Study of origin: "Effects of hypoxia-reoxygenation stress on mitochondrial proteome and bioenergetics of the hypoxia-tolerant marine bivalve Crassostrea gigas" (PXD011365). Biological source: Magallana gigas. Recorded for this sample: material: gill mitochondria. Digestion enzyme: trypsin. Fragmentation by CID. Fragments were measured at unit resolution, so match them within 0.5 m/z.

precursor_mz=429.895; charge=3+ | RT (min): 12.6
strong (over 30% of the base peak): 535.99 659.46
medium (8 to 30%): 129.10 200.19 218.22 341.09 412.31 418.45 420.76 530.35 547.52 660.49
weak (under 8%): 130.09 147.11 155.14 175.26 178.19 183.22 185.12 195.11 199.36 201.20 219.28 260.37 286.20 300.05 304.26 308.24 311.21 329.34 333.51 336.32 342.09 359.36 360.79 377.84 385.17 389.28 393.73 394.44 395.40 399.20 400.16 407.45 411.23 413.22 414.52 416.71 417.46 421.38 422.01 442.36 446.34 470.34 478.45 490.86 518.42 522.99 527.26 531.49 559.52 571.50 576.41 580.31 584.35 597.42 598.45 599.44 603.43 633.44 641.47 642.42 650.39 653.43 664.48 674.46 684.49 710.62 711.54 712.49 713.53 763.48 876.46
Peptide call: GHILYQKDDAK, 0.99
Chemical formula: C57H90N16O18 | Calculated monoisotopic mass: 1286.6619 Da | Backbone bonds with an ion: 8 of 10 | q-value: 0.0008 | Protein: GOLD domain-containing protein (CGI_10015076, K1QBY6) | Residues: 45-55 | Protein's organism: Magallana gigas | Residues the ladder does not order: G1-H2, Q6-K7
Marked peaks:
y1-H2O	129.10
y1	147.11
b2	195.11
y2-H2O	200.19
y2	218.22
b3	308.24
b7++	420.76
b4	421.38
b8++	478.45
y8++	490.86
b9++	535.99
y9++	547.52
b10++	571.50
b5	584.35